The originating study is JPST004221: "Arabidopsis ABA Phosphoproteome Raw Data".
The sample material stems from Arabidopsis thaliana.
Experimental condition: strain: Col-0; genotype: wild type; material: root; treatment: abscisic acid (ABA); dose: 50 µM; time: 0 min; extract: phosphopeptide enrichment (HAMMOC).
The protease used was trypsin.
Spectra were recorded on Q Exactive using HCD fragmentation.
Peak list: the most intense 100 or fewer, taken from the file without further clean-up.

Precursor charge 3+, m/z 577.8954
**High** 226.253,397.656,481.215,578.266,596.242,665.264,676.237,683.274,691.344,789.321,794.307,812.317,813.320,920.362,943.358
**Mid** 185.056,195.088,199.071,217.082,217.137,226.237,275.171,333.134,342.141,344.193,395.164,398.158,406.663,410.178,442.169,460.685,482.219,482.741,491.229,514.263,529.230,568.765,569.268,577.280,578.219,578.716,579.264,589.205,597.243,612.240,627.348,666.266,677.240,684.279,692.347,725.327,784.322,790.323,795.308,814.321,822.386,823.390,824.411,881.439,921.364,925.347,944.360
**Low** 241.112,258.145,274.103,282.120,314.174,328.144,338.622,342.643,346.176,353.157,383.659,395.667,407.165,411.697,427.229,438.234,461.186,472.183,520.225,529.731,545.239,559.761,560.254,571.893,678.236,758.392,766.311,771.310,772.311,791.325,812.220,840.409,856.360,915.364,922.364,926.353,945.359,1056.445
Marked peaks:
275.171 → y2 +QK
442.169 → y3 +S[Phospho]
589.205 → y4 +M[Oxidation]
676.237 → y5 +S
338.622 → y5^2
789.321 → y6 +L
395.164 → y6^2
920.362 → y7 +M
460.685 → y7^2
195.088 → b2 +HG
282.120 → b3 +S
353.157 → b4 +A
410.178 → b5 +G
481.215 → b6 +A
241.112 → b6^2
596.242 → b7 +D
683.274 → b8 +S
342.141 → b8^2
812.317 → b9 +E
406.663 → b9^2
943.358 → b10 +M
472.183 → b10^2
1056.445 → b11 +L
258.145 → y2-NH3
344.193 → y3-H3PO4
491.229 → y4-H3PO4
612.240 → y5-CH4SO
691.344 → y6-H3PO4
725.327 → y6-CH4SO
771.310 → y6-H2O
346.176 → y6-H3PO4^2
822.386 → y7-H3PO4
856.360 → y7-CH4SO
411.697 → y7-H3PO4^2
665.264 → b8-H2O
333.134 → b8-H2O^2
794.307 → b9-H2O
397.656 → b9-H2O^2
925.347 → b10-H2O
784.322 → a9
915.364 → a10
545.239 → prec-H3PO4^3
571.893 → prec-H2O^3
199.071 → int. SE-H2O
217.082 → int. SE
274.103 → int. ADS
342.643 → b8^2 isotope
395.667 → y6^2 isotope
398.158 → b9-H2O^2 isotope
407.165 → b9^2 isotope
461.186 → y7^2 isotope
482.219 → b6 isotope
597.243 → b7 isotope
666.266 → b8-H2O isotope
677.240 → y5 isotope
684.279 → b8 isotope
692.347 → y6-H3PO4 isotope
772.311 → y6-H2O isotope
790.323 → y6 isotope
791.325 → y6 2nd isotope
795.308 → b9-H2O isotope
813.320 → b9 isotope
814.321 → b9 2nd isotope
823.390 → y7-H3PO4 isotope
921.364 → y7 isotope
922.364 → y7 2nd isotope
926.353 → b10-H2O isotope
944.360 → b10 isotope
945.359 → b10 2nd isotope
Candidate: HGSAGADSEMLSM[Oxidation]S[Phospho]QK - 99%
Modifications: oxidation on M13 and phosphorylation on S14
Precursor error: +0.2 ppm
Matched intensity: 81%
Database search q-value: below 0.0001
Order not shown by the fragments: H1-G2, Q15-K16